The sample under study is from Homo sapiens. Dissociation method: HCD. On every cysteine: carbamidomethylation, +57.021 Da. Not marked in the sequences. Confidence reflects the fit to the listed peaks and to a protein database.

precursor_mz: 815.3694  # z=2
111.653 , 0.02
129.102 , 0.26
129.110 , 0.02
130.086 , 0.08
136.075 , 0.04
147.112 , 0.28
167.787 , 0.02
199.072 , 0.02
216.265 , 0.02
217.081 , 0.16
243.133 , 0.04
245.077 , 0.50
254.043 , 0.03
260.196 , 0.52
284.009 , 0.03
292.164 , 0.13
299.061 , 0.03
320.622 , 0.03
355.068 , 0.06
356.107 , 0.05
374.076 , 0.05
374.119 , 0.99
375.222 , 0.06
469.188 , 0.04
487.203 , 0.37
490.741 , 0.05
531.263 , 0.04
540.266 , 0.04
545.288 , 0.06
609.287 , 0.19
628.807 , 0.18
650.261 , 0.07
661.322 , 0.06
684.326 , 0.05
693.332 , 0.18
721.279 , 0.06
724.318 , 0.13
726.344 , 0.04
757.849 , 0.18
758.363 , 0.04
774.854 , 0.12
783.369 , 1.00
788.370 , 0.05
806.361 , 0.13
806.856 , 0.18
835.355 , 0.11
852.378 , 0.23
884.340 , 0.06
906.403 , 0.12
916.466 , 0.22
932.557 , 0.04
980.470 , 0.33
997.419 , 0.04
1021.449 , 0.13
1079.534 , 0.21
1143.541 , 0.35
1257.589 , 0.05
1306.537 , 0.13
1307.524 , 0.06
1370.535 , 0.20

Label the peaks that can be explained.
129.102: y1-H2O, 130.086: y1-NH3, 136.075: Y immonium, 147.112: y1, 217.081: a2, 243.133: int(EL), 245.077: b2, 260.196: y2, 292.164: int(YK), 356.107: b3-H2O, 374.119: b3, 375.222: y3, 469.188: b4-H2O, 487.203: b4, 490.741: y8 2+, 545.288: y5-CH4SO, 609.287: y5, 628.807: y10 2+, 650.261: b5, 684.326: y11-H2O 2+, 693.332: y11 2+, 724.318: y6, 757.849: y12 2+, 783.369: parent-CH4SO 2+, 806.361: parent-H2O 2+, 806.856: parent-NH3 2+, 835.355: y7-NH3, 852.378: y7, 916.466: y8-CH4SO, 980.470: y8, 1021.449: b8, 1079.534: y9-CH4SO, 1143.541: y9, 1306.537: b11-CH4SO, 1370.535: b11

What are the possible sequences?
{"DEELYKQDSM(+15.99)DLK": 0.99}

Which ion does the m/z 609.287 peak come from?
Identity of m/z 609.287: y5 - the last 5 residues (SMDLK), charge 1+.

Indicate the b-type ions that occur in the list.
b2, b3, b4, b5, b8 and b11.